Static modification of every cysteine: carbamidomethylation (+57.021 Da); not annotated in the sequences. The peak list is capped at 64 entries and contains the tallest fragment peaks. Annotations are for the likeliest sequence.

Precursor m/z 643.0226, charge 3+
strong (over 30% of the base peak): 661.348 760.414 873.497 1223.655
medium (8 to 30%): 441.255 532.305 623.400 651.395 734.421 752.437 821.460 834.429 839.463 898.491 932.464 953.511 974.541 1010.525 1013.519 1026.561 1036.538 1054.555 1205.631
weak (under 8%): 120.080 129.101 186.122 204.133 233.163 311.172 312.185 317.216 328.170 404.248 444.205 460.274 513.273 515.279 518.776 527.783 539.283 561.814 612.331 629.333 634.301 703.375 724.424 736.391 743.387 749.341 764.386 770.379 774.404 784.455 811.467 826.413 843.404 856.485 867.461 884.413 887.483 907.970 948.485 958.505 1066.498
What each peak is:
- 129.10: y1-H2O
- 186.12: y2-H2O
- 204.13: y2
- 317.22: y3
- 328.17: b3
- 404.25: y4
- 441.26: b4
- 444.21: internal VEQS
- 515.28: y5-NH3
- 518.78: b10-H2O²⁺
- 527.78: b10²⁺
- 532.31: y5
- 651.40: b6
- 661.35: y6
- 734.42: b7-H2O
- 743.39: y7-NH3
- 752.44: b7
- 760.41: y7
- 821.46: b8-H2O
- 839.46: b8
- 873.50: y8
- 953.51: b9
- 974.54: y9
- 1026.56: a10
- 1036.54: b10-H2O
- 1054.56: b10
Best hit: GNRIPLTSNTIVEQSLGK
Certainty: 99%
Formula: C82H143N25O28
Calculated mass: 1926.0534 Da
Matched intensity: 55%
Backbone bonds with an ion: 13 of 17

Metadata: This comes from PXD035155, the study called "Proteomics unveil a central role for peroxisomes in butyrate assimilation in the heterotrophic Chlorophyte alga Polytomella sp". Species of origin: Polytomella sp. SAG 198.80. The sample: strain: SAG 198.80; material: cells; medium: HAP medium with acetate (1 gC/L); time: exponential growth phase. Digestion protease: trypsin. Note that the instrument was Q Exactive HF.